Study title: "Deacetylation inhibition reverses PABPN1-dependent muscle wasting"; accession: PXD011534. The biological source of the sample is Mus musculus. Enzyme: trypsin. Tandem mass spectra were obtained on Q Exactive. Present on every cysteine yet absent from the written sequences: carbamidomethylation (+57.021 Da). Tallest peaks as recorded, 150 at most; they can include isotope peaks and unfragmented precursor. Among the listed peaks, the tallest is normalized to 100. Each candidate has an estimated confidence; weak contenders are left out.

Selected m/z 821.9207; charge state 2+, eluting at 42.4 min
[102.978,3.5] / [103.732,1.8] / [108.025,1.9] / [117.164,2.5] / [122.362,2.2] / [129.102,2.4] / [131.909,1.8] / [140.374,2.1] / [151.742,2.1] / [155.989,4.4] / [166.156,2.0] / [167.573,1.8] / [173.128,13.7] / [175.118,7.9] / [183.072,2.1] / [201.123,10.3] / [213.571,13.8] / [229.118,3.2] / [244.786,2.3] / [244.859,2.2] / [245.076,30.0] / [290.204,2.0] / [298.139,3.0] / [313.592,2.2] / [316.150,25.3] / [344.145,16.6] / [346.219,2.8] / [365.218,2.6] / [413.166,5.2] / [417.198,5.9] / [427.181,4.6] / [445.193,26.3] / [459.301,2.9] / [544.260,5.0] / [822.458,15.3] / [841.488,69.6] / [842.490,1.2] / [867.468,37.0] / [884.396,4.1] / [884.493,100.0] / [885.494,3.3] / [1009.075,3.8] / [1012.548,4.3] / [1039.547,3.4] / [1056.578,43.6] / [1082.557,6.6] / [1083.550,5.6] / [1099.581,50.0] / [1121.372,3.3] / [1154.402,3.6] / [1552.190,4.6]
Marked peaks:
y1	175.118
y2	346.219
y3	459.301
y7	884.493
y8	1012.548
y9	1099.581
b2	201.123
b3	316.150
b4	445.193
b5	544.260
y7-NH3	867.468
y9-NH3	1082.557
b3-H2O	298.139
b4-H2O	427.181
a2	173.128
a4	417.198
LD internal	229.118
DE internal	245.076
DEV internal	344.145
y7 isotope	885.494
Matches:
1. SLDEVSQPAQELK[Carbamyl]R, highly likely, 90%
Molecular formula: C68H115N21O26
Theoretical neutral mass: 1641.8322 Da
Cleavages seen: 9 of 13
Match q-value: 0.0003
Organism: Mus musculus
Precursor neutral mass: 1641.827 Da
Order not shown by the fragments: S1-L2, P8-E11